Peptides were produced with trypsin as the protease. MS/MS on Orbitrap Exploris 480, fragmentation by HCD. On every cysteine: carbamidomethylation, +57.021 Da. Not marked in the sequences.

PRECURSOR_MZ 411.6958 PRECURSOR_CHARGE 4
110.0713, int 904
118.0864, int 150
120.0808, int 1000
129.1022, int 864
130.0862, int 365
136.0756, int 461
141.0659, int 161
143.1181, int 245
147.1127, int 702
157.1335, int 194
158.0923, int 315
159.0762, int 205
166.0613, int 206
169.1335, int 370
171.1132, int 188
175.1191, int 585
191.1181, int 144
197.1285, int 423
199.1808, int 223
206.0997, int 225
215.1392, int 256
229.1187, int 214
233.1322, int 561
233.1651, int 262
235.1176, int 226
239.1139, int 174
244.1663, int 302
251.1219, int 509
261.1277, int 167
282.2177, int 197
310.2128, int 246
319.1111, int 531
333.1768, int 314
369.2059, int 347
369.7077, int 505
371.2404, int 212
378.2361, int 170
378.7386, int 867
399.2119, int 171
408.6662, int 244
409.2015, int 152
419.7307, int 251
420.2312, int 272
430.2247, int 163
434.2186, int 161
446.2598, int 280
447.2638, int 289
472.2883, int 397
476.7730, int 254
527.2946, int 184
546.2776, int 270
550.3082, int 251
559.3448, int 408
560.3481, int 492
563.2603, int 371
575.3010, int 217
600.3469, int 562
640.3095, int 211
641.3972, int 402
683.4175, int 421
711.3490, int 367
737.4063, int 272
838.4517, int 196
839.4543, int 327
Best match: VHSECLTGDVFHSR
P(correct): 90%
Also possible: none found
Modifications: only the fixed ones; Elemental formula: C69H106N22O23S; Precursor error: +1.2 ppm; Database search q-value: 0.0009; Measured neutral mass: 1642.754 Da; Order taken from the database: V1-T7, G8-V10, H12-S13
What each peak is: 175.12 = y1 | 399.21 = y3 | 546.28 = y4 | 409.20 = y7 2+ | 158.09 = y1-NH3 | 110.07 = H immonium | 120.08 = F immonium